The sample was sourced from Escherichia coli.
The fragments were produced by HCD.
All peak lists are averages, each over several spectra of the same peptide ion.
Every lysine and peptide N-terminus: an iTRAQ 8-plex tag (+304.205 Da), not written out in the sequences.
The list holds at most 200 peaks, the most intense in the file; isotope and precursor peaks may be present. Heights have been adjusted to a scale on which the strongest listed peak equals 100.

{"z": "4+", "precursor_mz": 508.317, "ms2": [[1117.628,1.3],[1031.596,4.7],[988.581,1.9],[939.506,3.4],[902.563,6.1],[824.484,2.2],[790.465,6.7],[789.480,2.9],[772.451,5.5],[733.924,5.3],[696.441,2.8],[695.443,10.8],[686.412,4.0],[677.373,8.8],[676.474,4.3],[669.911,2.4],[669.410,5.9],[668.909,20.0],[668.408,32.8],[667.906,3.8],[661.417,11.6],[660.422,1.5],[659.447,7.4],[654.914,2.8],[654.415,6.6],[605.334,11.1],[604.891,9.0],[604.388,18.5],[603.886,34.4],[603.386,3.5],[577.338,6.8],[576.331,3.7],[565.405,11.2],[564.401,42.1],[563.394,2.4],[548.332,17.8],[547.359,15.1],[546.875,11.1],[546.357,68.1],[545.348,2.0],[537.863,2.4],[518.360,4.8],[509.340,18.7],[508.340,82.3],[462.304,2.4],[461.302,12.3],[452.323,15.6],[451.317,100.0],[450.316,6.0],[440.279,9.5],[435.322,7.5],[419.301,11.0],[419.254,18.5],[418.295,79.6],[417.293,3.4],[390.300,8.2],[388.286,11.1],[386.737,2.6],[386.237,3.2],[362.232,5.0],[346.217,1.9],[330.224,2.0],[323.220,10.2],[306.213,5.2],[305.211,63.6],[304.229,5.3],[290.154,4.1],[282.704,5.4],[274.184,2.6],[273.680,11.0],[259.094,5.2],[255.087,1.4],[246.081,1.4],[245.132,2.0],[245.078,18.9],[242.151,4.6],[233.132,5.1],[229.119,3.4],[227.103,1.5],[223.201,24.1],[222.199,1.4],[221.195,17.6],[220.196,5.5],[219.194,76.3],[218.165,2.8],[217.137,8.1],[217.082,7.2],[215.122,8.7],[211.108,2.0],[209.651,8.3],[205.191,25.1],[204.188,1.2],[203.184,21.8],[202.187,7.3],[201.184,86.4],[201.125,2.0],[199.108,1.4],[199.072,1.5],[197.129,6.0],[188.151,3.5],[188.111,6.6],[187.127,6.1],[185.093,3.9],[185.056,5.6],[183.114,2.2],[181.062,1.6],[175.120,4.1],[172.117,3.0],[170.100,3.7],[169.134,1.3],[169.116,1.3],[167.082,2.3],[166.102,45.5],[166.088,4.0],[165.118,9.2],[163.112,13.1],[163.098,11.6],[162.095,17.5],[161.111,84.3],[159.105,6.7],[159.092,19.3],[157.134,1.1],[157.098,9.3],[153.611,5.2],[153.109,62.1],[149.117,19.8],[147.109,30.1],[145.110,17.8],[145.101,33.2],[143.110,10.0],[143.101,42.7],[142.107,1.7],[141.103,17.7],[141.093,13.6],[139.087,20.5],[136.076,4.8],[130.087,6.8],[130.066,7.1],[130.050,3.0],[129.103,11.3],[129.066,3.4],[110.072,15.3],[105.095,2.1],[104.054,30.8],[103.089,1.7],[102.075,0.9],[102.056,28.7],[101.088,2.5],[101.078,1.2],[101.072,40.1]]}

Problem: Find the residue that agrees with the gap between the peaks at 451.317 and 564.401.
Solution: A difference of 113.084 is observed; it matches leucine or isoleucine (L/I), residue mass 113.084.

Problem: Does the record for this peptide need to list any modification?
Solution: No, nothing to report.

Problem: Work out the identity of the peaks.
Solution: 101.072 -> imm(Q), 102.056 -> imm(E), 104.054 -> imm(M), 282.704 -> y2^2, 305.211 -> whole tag, 306.213 -> whole tag isotope, 390.300 -> a1, 418.295 -> b1, 419.301 -> b1 isotope, 451.317 -> y1, 452.323 -> y1 isotope, 518.360 -> a2, 537.863 -> b4-17^2, 546.357 -> b2, 547.359 -> b2 isotope, 564.401 -> y2, 565.405 -> y2 isotope, 603.886 -> b5^2, 604.388 -> b5^2 isotope, 604.891 -> b5^2 2nd isotope, 659.447 -> b3, 661.417 -> int LKD, 668.408 -> b6^2, 668.909 -> b6^2 isotope, 669.410 -> b6^2 2nd isotope, 669.911 -> b6^2 3rd isotope, 677.373 -> int KDE, 686.412 -> y6^2, 695.443 -> y3, 696.441 -> y3 isotope, 733.924 -> b7^2, 789.480 -> int QLKD, 790.465 -> b8^2, 824.484 -> y4, 939.506 -> y5

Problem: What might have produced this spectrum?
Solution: LQLKDEMLK
Probability: 0.99